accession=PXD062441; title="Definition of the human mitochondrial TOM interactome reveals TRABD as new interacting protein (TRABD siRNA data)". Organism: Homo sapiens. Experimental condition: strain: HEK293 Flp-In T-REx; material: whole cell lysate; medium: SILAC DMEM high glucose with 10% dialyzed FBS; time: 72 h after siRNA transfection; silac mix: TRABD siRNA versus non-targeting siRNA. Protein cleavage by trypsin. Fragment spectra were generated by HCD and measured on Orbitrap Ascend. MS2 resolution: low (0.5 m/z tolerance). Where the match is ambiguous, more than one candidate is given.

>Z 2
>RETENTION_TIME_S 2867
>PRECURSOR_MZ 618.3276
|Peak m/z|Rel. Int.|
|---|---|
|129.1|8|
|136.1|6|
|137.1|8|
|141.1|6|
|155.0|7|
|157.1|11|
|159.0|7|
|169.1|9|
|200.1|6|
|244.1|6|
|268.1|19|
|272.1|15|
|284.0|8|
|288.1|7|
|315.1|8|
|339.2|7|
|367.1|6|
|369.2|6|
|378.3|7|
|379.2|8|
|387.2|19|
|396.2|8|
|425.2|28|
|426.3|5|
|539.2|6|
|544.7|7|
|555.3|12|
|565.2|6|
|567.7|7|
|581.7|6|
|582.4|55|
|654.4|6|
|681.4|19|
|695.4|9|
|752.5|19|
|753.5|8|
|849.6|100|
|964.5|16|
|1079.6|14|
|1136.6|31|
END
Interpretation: VGDDPAVWQLK[Label:13C(6)15N(2)]
Confidence in the match: almost certain
Other candidates: n/a
Molecular formula: C50[13C]6H86N12[15N]2O17
Theoretical neutral mass: 1234.6437 Da
Precursor mass error: -2.5 ppm
Intensity explained: 80%
Bond coverage: 10 of 10
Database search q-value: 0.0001
Protein: Talin-1 (TLN1, Q9Y490)
Location: 2105-2115
Species: Homo sapiens
Observed mass: 1234.641 Da
Order not shown by the fragments: none
Assignments: {"a2+": 129.1, "y1-H2O+": 137.1, "y1+": 155.0, "b2+": 157.1, "imm W": 159.0, "a3+": 244.1, "y2+": 268.1, "b3+": 272.1, "b4-H2O+": 369.2, "y3-H2O+": 378.3, "y3-NH3+": 379.2, "b4+": 387.2, "y3+": 396.2, "y7++": 425.2, "b6+": 555.3, "y4+": 582.4, "b7+": 654.4, "y5+": 681.4, "y6+": 752.5, "y6+ M+1": 753.5, "y7+": 849.6, "y8+": 964.5, "y9+": 1079.6, "y10+": 1136.6}